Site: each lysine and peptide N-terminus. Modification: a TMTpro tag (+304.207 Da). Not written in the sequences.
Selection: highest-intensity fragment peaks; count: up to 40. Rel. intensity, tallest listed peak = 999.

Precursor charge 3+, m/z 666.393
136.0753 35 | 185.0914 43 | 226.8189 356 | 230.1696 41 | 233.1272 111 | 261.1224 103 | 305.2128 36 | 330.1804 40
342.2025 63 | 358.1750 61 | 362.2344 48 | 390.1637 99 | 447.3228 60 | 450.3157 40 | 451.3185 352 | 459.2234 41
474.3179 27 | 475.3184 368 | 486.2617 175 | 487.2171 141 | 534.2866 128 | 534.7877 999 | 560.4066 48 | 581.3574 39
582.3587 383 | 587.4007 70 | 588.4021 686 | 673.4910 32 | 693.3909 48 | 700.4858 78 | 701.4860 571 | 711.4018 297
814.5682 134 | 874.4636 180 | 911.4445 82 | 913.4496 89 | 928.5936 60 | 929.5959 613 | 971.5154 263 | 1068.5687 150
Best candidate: GLILIDPPYEMK [very high]
Bond coverage: 11 of 11; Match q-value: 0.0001; Observed mass: 1996.157 Da; Stretches of unproven order: none
Assigned peaks: 136.0753 immonium Y, 233.1272 int. PY-CO, 261.1224 int. PY, 305.2128 cleaved tag, 342.2025 int. LID, 358.1750 int. PPY, 362.2344 b1+, 390.1637 int. PYE, 447.3228 a2+, 451.3185 y1+, 475.3184 b2+, 486.2617 y5++, 487.2171 int. PPYE, 534.7877 y6++, 560.4066 a3+, 582.3587 y2+, 588.4021 b3+, 673.4910 a4+, 693.3909 y3-H2O+, 701.4860 b4+, 711.4018 y3+, 814.5682 b5+, 874.4636 y4+, 929.5959 b6+, 971.5154 y5+, 1068.5687 y6+

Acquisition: The digest was prepared with trypsin. The spectra were recorded on Orbitrap Fusion Lumos.